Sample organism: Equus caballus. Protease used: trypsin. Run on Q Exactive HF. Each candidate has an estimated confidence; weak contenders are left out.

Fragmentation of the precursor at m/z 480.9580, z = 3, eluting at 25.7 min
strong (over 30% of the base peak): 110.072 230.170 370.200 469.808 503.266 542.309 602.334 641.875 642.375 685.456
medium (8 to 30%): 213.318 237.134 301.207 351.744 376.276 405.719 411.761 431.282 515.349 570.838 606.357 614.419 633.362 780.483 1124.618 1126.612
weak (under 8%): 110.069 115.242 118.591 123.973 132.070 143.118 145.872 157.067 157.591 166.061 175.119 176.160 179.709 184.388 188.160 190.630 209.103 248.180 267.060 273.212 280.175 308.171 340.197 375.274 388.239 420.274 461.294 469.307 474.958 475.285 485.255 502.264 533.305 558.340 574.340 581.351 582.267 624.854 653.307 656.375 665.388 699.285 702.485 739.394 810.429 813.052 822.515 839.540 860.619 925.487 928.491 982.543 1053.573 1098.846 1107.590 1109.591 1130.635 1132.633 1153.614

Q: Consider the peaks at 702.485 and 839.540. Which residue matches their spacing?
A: The observed gap, 137.055, agrees with the residue mass of histidine (H), 137.059.

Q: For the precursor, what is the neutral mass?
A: The value is 1439.852 Da, the product of (m/z − 1.00728) and 3.

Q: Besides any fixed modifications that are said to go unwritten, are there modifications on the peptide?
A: Yes, it carries a TMT 6/10/11-plex tag on the N-terminus and a TMT 6/10/11-plex tag on K9.

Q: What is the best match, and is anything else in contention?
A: [TMT6plex]-ASDVHAVRK[TMT6plex]
Posterior probability: 0.99

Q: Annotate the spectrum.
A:
- y1, 376.276
- y4, 702.485
- y4²⁺, 351.744
- y5, 839.540
- y5²⁺, 420.274
- y6²⁺, 469.808
- y8²⁺, 570.838
- b1, 301.207
- b2, 388.239
- b3, 503.266
- b4, 602.334
- b5, 739.394
- b5²⁺, 370.200
- b6, 810.429
- b6²⁺, 405.719
- b8²⁺, 533.305
- y2-NH3, 515.349
- y3-NH3, 614.419
- y4-NH3, 685.456
- y5-NH3, 822.515
- y5-NH3²⁺, 411.761
- y6-NH3²⁺, 461.294
- b3-H2O, 485.255
- a1, 273.212
- a4, 574.340
- precursor-H2O³⁺, 474.958
- precursor-NH3³⁺, 475.285
- HA internal, 209.103
- VH internal, 237.134
- VHA internal, 308.171
- H immonium, 110.072
- whole tag, 230.170

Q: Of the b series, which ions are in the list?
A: b1, b2, b3, b4, b5, b6 and b8.